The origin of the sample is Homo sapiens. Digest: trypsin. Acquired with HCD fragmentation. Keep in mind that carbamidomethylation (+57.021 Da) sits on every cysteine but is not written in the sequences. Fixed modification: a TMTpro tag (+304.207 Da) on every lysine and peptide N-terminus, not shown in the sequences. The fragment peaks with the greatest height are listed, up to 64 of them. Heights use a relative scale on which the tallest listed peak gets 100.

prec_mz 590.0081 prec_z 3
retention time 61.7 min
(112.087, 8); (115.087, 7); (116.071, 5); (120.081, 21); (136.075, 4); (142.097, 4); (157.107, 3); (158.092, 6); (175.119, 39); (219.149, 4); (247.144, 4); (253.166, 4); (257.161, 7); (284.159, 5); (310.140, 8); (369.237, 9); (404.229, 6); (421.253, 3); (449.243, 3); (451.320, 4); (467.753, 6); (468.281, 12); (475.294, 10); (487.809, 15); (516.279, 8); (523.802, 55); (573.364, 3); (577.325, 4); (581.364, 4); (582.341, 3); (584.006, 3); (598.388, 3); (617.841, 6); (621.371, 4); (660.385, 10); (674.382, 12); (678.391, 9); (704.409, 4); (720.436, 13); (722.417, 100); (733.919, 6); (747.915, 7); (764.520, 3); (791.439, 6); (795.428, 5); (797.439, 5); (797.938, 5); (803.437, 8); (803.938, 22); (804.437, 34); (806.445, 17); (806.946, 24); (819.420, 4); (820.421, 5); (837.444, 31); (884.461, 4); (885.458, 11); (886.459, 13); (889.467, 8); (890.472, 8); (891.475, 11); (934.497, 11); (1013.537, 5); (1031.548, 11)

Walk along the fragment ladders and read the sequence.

Precursor (3+) at m/z 590.0081: neutral mass 1767.002 Da.

y ladder (C-terminus first), start = water + proton (19.018):
y1 175.119: +156.101 = R
y3 421.253: +246.134 = a gap consistent with F + V
y5 621.371: +200.118 = a gap consistent with L/I + S, or T + V
y6 722.417: +101.046 = T
y7 837.444: +115.027 = a mass that would fit D
y8 934.497: +97.053 = P
y9 1031.548: +97.051 = P
The whole peptide (MH+) lies 736.46 above the last y ion, matching an unread stretch

Beginning at a proton (1.007), read the b ions from the N-terminus:
b1 468.281: +467.274 = Y with the terminal +304.21
b2 581.364: +113.083 = L/I

Given the precursor mass, the b ion at 581.364 and the y ion at 1031.548 break bonds that are 156.11 apart: R

Putting the steps together: YLRPP[gap 115.027]T[gap 200.118][gap 246.134]R. This is not a full sequence. Each L may be isoleucine.

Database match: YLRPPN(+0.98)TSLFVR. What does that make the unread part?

115.027 = N(+0.98) (calculated 115.027)
200.118 = SL (calculated 200.116)
246.134 = FV (calculated 246.137)
Its calculated mass is 1767.000 Da, and the precursor gives 1767.002.

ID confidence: 0.99
Fragment ions: immonium R-NH3 at 112.087, immonium F at 120.081, immonium Y at 136.075, y(1)-H2O at 157.107, y(1)-NH3 at 158.092, y(1) at 175.119, int FV-CO at 219.149, int FV at 247.144, y(2)-NH3 at 257.161, int PPN(+0.98) at 310.140, b(3)++ at 369.237, y(3)-NH3 at 404.229, y(3) at 421.253, y(8)++ at 467.753, b(1) at 468.281, y(9)++ at 516.279, b(6)++ at 523.802, b(2) at 581.364, p-H2O+++ at 584.006, b(8)++ at 617.841, y(5) at 621.371, b(9)++ at 674.382, y(6)-H2O at 704.409, b(3)-NH3 at 720.436, y(6) at 722.417, b(10)++ at 747.915, y(7)-NH3 at 820.421, y(7) at 837.444, y(8) at 934.497, y(9)-H2O at 1013.537, y(9) at 1031.548